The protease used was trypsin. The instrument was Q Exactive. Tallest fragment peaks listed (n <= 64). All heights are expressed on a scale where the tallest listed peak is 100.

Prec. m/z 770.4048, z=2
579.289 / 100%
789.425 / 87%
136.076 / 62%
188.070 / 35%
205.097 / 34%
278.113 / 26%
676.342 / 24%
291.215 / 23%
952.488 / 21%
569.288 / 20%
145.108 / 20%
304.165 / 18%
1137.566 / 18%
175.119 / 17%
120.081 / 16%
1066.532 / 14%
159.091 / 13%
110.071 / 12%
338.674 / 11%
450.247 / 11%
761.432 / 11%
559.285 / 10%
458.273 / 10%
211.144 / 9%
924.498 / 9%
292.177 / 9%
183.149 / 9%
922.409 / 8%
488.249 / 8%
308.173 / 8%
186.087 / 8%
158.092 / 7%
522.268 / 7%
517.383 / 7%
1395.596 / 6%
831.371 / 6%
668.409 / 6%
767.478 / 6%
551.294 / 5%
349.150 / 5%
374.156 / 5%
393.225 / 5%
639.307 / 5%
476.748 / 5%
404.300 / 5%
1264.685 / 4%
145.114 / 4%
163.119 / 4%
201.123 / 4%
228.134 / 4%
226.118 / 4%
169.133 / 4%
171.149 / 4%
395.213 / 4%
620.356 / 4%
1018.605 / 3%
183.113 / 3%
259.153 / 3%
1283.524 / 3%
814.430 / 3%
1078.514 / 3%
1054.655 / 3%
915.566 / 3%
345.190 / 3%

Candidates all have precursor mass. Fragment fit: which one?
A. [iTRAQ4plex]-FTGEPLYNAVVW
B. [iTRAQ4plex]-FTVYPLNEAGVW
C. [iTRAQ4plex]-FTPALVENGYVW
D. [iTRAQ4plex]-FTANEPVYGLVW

Choice A ([iTRAQ4plex]-FTGEPLYNAVVW). How many b and y ions does each candidate match? 11 for A, 4 for B, 4 for C and 5 for D.

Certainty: very strong
Peaks accounted for:
y1 +W: 205.097
y2 +V: 304.165
b1 +[iTRAQ4plex]-F: 292.177
b2 +T: 393.225
b3 +G: 450.247
b4 +E: 579.289
b5 +P: 676.342
b6 +L: 789.425
b7 +Y: 952.488
b8 +N: 1066.532
b9 +A: 1137.566
a4: 551.294
a6: 761.432
a7: 924.498
int(NA-CO): 158.092
int(PL-CO): 183.149
int(NA): 186.087
int(PL): 211.144
int(YN): 278.113
int(YNA): 349.150
int(PLYN): 488.249
int(PLYNA): 559.285
immonium F: 120.081
immonium Y: 136.076
immonium W: 159.091
whole tag: 145.108